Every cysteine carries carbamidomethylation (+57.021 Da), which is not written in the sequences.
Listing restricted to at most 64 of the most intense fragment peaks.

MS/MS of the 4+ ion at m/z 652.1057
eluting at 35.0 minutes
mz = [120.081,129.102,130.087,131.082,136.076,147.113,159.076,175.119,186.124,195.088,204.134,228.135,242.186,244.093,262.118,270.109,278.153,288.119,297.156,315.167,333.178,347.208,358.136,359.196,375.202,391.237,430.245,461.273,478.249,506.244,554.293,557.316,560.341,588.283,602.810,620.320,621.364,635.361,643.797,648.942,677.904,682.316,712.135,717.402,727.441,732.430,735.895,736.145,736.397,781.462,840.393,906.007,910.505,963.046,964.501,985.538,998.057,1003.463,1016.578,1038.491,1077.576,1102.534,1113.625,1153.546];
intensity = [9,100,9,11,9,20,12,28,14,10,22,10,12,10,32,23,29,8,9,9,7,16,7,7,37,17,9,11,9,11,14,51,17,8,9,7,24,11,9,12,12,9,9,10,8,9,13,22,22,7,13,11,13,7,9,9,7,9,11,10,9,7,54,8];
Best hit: ASELGHSLNENVLKPAQEKVKEGK
Estimated confidence: very strong, 99%
Runners-up: none
Source protein: ADP-ribosylation factor GTPase-activating protein 1 (ARFGAP1, Q8N6T3)
Position in protein: 240-263
Order not fixed by the main ion series: A1-S2, L4-S7, N9-E10, Q17-K19
Fragment matches: y(1)-18 at 129.102; y(1)-17 at 130.087; a(2) at 131.082; y(1) at 147.113; b(2) at 159.076; y(2)-18 at 186.124; y(2) at 204.134; b(3)-18 at 270.109; b(3) at 288.119; internal PAQ at 297.156; y(3)-18 at 315.167; y(3) at 333.178; internal NEN at 358.136; y(4) at 461.273; b(16)^3+ at 554.293; y(10)^2+ at 557.316; y(5) at 560.341; y(11)^2+ at 621.364; y(12)^2+ at 677.904; b(7) at 682.316; y(13)^2+ at 727.441; y(16)^2+ at 906.007; y(9) at 1016.578; b(10) at 1038.491; y(10) at 1113.625

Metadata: The specimen is from Homo sapiens. Experimental condition: clinical group: histologically normal; time: fetal; material: ovary; extract: basic reversed-phase peptide fractionation; method: basic reversed-phase fractionation, LTQ Orbitrap Elite; fraction: 23. Protease for the digest: trypsin. Ion dissociation was performed by HCD.